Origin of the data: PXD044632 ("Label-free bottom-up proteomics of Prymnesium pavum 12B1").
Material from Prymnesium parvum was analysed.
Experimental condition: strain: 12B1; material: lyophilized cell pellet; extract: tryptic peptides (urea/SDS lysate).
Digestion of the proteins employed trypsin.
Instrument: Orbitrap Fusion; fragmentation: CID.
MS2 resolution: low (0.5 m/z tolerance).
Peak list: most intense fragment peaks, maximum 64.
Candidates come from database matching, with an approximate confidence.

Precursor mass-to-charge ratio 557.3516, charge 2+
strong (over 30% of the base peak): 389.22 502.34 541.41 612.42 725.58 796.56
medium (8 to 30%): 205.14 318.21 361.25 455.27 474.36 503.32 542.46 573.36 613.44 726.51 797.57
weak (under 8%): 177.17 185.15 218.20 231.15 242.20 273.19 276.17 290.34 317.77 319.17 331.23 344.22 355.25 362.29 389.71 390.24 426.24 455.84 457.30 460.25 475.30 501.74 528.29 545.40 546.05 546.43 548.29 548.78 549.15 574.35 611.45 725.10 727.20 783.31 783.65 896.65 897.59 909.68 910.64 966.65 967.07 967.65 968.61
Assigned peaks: 218.20 y2 +AK; 331.23 y3 +L; 541.41 y5 +PI; 612.42 y6 +A; 725.58 y7 +L; 796.56 y8 +A; 909.68 y9 +L; 455.27 y9 2+; 966.65 y10 +G; 205.14 b2 +FG; 318.21 b3 +L; 389.22 b4 +A; 502.34 b5 +L; 573.36 b6 +A; 896.65 b9 +PIL; 967.65 b10 +A; 361.25 a4; 474.36 a5; 545.40 a6; 548.29 p-H2O 2+; 503.32 b5 13C; 542.46 y5 13C; 574.35 b6 13C; 613.44 y6 13C; 726.51 y7 13C; 797.57 y8 13C; 910.64 y9 13C; 968.61 b10 13C
Interpretation: FGLALAPILAK
Assignment confidence: 99%
Modifications: none
Elemental formula: C55H92N12O12
Theoretical neutral mass: 1112.6958 Da
Precursor mass error: -6.4 ppm
Observed mass: 1112.689 Da
Residues the ladder does not order: P7-I8